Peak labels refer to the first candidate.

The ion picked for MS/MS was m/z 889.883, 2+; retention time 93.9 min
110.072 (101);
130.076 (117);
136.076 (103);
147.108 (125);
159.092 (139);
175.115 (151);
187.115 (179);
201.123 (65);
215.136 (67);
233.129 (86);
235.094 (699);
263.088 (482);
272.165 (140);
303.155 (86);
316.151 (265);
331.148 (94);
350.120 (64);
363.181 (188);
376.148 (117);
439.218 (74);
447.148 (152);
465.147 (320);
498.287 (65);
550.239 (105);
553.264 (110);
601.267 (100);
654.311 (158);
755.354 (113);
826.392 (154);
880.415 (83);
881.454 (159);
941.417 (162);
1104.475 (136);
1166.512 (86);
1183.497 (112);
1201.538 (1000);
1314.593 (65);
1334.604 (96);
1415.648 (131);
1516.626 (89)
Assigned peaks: 439.22 -> y3+, 553.26 -> y4+, 654.31 -> y5+, 755.35 -> y6+, 826.39 -> y7+, 941.42 -> y8+, 1104.48 -> y9+, 1201.54 -> y10+, 601.27 -> y10++, 263.09 -> b2+, 350.12 -> b3+, 465.15 -> b4+, 235.09 -> a2+, 201.12 -> int. LS, 316.15 -> int. LSD, 376.15 -> int. PYD, 136.08 -> Y immonium
Possible identities: {"C[+45.9877]LSDLPYDATTNYEK": "99%"}
Modifications: methylthio (MMTS) blocking on C1
Monoisotopic mass: 1777.7539 Da
Share of listed intensity explained: 61%
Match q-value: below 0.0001
From protein: DNA-binding protein Ikaros (IKZF1, O42410)
Taxon: Gallus gallus
Observed mass: 1777.751 Da
Order not fixed by the main ion series: C1-L2, Y13-K15

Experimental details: Derived from Gallus gallus. The sample: strain: specific-pathogen-free White Leghorn; material: spleen; time: 4 days post-infection. Enzymatic digestion was performed using trypsin. Acquisition instrument: Q Exactive.